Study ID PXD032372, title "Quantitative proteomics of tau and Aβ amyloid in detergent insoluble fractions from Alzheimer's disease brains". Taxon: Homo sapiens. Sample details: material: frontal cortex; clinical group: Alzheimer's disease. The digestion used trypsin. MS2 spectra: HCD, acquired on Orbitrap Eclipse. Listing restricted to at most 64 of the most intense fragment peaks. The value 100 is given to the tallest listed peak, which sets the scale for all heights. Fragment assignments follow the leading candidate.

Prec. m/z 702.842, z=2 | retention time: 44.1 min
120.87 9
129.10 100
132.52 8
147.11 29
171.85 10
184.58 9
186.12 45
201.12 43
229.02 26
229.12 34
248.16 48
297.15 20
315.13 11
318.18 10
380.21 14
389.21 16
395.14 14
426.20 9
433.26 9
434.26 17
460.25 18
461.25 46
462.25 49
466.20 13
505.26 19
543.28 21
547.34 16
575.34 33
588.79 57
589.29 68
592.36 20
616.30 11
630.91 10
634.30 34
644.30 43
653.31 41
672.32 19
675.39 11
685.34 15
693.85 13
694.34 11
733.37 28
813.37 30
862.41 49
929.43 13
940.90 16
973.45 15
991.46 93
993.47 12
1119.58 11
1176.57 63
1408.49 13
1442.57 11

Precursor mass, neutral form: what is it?
1403.669 Da, from (m/z − 1.00728) × 2.

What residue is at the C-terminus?
Lysine, i.e. K.

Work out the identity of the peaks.
147.11 y1 +K
248.16 y2 +T
505.26 y4 +QE
634.30 y5 +E
733.37 y6 +V
862.41 y7 +E
991.46 y8 +E
1176.57 y10 +GK
588.79 y10++
653.31 y11++ +E
229.12 b2 +VE
543.28 b5 +GKE
672.32 b6 +E
129.10 y1-H2O
616.30 y5-H2O
973.45 y8-H2O
644.30 y11-H2O++
201.12 a2
693.85 parent-H2O++
694.34 parent-NH3++
186.12 int(GK)
589.29 y10++ isotope

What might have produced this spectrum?
1. VEGKEEVEQETK, 99%

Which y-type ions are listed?
y1, y2, y4, y5, y6, y7, y8, y10 and y11.

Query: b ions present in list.
b2, b5 and b6.